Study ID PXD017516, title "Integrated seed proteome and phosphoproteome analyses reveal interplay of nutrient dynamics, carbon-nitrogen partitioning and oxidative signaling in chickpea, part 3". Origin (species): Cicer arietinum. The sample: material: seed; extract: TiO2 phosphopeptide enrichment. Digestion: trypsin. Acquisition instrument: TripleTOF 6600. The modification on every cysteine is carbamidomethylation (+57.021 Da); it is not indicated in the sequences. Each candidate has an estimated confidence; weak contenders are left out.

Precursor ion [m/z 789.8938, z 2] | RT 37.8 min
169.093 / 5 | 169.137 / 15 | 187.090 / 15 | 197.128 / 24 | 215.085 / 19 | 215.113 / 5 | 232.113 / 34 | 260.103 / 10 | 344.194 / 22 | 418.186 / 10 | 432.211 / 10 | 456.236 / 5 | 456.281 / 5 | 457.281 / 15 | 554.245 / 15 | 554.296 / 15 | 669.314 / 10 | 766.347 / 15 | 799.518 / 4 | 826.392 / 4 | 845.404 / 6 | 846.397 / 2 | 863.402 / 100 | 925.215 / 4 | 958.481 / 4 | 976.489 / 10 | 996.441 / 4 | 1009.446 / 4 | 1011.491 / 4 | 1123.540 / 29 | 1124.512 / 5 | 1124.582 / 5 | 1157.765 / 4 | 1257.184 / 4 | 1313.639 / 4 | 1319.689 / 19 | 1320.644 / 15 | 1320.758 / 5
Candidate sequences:
#1 CVPVFLPPDMFTR 99%
PTMs: only the fixed ones; Monoisotopic mass: 1577.7734 Da; Precursor mass error: -0.3 ppm; Cleavages seen: 6 of 12; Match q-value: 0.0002; Neutral mass: 1577.773 Da
Peaks accounted for: {"internal-VP": 197.128, "a2": 232.113, "b2": 260.103, "internal-PVF": 344.194, "y7^2+": 432.211, "b4": 456.236, "internal-PVFL": 457.281, "y5": 669.314, "y6": 766.347, "y7-H2O": 845.404, "y7-NH3": 846.397, "y7": 863.402, "y8-H2O": 958.481, "y8": 976.489, "y9": 1123.540, "y11": 1319.689}